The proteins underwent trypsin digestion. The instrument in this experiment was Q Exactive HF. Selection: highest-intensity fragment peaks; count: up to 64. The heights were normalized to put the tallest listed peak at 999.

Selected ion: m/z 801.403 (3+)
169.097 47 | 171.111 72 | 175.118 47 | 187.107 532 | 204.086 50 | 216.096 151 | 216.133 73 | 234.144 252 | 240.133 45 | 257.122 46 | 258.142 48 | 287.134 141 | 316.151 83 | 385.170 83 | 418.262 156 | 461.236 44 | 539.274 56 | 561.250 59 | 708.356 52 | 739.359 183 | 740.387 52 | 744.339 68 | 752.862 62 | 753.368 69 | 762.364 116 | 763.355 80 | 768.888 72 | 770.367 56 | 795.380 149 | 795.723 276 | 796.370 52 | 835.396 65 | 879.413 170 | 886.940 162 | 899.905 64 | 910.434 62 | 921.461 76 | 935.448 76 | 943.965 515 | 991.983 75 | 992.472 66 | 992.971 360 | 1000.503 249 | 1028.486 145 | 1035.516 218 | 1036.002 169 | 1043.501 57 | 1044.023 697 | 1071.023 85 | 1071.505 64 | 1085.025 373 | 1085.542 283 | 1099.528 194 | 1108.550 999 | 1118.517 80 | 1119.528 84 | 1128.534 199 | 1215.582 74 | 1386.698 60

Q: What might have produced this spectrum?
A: {"SVESLNAEEREQQNRVDALSK": 0.99}

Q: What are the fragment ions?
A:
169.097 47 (b2-H2O) | 171.111 72 (?) | 175.118 47 (?) | 187.107 532 (b2) | 204.086 50 (?) | 216.096 151 (?) | 216.133 73 (y2-H2O) | 234.144 252 (y2) | 240.133 45 (?) | 257.122 46 (int. QQ) | 258.142 48 (y5-H2O(2+)) | 287.134 141 (?) | 316.151 83 (b3) | 385.170 83 (b4-H2O) | 418.262 156 (y4) | 461.236 44 (?) | 539.274 56 (?) | 561.250 59 (?) | 708.356 52 (?) | 739.359 183 (?) | 740.387 52 (?) | 744.339 68 (?) | 752.862 62 (?) | 753.368 69 (?) | 762.364 116 (?) | 763.355 80 (?) | 768.888 72 (?) | 770.367 56 (?) | 795.380 149 (?) | 795.723 276 (precursor-NH3(3+)) | 796.370 52 (?) | 835.396 65 (?) | 879.413 170 (?) | 886.940 162 (y15(2+)) | 899.905 64 (?) | 910.434 62 (?) | 921.461 76 (?) | 935.448 76 (b16(2+)) | 943.965 515 (y16(2+)) | 991.983 75 (y17-NH3(2+)) | 992.472 66 (?) | 992.971 360 (b17(2+)) | 1000.503 249 (y17(2+)) | 1028.486 145 (b18(2+)) | 1035.516 218 (y18-NH3(2+)) | 1036.002 169 (?) | 1043.501 57 (?) | 1044.023 697 (y18(2+)) | 1071.023 85 (?) | 1071.505 64 (?) | 1085.025 373 (b19(2+)) | 1085.542 283 (?) | 1099.528 194 (y19-H2O(2+)) | 1108.550 999 (y19(2+)) | 1118.517 80 (?) | 1119.528 84 (b20-H2O(2+)) | 1128.534 199 (b20(2+)) | 1215.582 74 (?) | 1386.698 60 (?)

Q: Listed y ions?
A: y2, y4, y15, y16, y17, y18 and y19.

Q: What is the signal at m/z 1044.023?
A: It is y18(2+) at m/z 1044.023: the last 18 residues (SLNAEEREQQNRVDALSK), charge 2+.